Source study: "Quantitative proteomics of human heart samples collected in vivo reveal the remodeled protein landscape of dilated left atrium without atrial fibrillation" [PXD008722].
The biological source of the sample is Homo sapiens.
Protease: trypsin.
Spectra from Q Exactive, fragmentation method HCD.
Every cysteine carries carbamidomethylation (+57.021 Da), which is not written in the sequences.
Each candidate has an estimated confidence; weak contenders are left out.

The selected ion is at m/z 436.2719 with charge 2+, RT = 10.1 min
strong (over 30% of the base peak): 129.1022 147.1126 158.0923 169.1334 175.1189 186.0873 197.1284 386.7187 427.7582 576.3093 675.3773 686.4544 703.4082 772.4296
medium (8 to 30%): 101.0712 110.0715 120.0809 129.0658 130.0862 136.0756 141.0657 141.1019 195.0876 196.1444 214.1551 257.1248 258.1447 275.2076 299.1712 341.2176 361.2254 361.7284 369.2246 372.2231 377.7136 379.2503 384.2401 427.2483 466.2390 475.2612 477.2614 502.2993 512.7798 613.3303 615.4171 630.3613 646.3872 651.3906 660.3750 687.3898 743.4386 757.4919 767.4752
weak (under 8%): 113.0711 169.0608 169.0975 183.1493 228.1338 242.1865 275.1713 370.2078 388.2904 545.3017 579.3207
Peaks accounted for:
- y1, 147.11
- y2, 275.21
- y3, 388.29
- y5, 615.42
- y6, 686.45
- y7, 757.49
- y7^2, 379.25
- b2, 186.09
- b3, 257.12
- y1-H2O, 129.10
- y1-NH3, 130.09
- b2-NH3, 169.06
- b5-H2O, 466.24
- b6-H2O, 579.32
- a2, 158.09
- prec-NH3^2, 427.76
- int(ANL), 299.17
- int(NLI), 341.22
- int(AANL), 370.21
Proposed sequence: NAANLIKK
Estimated confidence: 99%
Formula: C38H70N12O11
Calculated monoisotopic mass: 870.5287 Da
Error: +0.6 ppm
Cleavages seen: 6 of 7
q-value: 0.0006
Source protein: cGMP-dependent protein kinase 1 (PRKG1, Q13976)
Species: Homo sapiens
Order not shown by the fragments: N4-L5